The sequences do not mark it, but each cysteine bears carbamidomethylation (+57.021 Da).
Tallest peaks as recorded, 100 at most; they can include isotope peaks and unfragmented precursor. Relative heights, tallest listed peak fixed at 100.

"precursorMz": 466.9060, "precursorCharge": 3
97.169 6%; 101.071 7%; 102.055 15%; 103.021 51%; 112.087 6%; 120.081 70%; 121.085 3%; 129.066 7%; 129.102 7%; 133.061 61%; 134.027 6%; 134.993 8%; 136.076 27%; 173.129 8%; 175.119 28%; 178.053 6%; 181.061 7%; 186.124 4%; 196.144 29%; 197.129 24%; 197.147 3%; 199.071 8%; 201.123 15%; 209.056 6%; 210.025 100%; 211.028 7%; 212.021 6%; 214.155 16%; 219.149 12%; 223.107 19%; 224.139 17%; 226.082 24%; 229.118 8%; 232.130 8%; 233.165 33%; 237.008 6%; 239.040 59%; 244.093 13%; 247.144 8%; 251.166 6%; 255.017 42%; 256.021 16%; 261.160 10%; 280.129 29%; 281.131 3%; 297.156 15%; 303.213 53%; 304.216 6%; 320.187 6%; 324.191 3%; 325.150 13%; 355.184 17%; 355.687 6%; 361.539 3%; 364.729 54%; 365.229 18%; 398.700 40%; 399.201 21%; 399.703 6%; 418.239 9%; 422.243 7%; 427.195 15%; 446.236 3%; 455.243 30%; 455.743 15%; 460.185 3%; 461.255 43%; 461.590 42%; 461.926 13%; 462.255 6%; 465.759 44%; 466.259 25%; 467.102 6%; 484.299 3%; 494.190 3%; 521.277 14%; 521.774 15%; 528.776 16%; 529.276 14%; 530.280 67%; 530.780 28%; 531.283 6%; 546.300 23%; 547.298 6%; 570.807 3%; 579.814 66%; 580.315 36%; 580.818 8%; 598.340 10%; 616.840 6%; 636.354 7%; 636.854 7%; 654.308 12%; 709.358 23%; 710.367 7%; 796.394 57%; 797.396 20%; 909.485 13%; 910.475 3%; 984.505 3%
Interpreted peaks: 175.119 y1 +R | 303.213 y2 +K | 418.239 y3 +D | 546.300 y4 +Q | 709.358 y5 +Y | 355.184 y5²⁺ | 796.394 y6 +S | 398.700 y6²⁺ | 909.485 y7 +L | 455.243 y7²⁺ | 528.776 y8²⁺ +F | 244.093 b2 +EN | 446.236 y7-H2O²⁺ | 226.082 b2-H2O | 325.150 b3-H2O | 102.055 a1 | 494.190 int SYQD | 101.071 Imm-Q | 112.087 Imm-R-NH3 | 120.081 Imm-F | 136.076 Imm-Y | 121.085 Imm-F iso1 | 304.216 y2 iso1 | 355.687 y5²⁺ iso1 | 399.201 y6²⁺ iso1 | 399.703 y6²⁺ iso2 | 455.743 y7²⁺ iso1 | 529.276 y8²⁺ iso1 | 710.367 y5 iso1 | 797.396 y6 iso1
Possible identities:
- ENVFLSYQDKR - 99%
Mods: none; Calculated mass: 1397.6939 Da; Mass error: +1.6 ppm; Share of listed intensity explained: 32%; Bond coverage: 9 of 10; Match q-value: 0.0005; Source protein: V-set and immunoglobulin domain-containing protein 8 (VSIG8, P0DPA2); Protein's organism: Homo sapiens; Order not fixed by the main ion series: E1-N2

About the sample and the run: The sample was obtained from Homo sapiens. Sample conditions: material: hair. Digestion protease: trypsin. Acquisition: HCD on Q Exactive.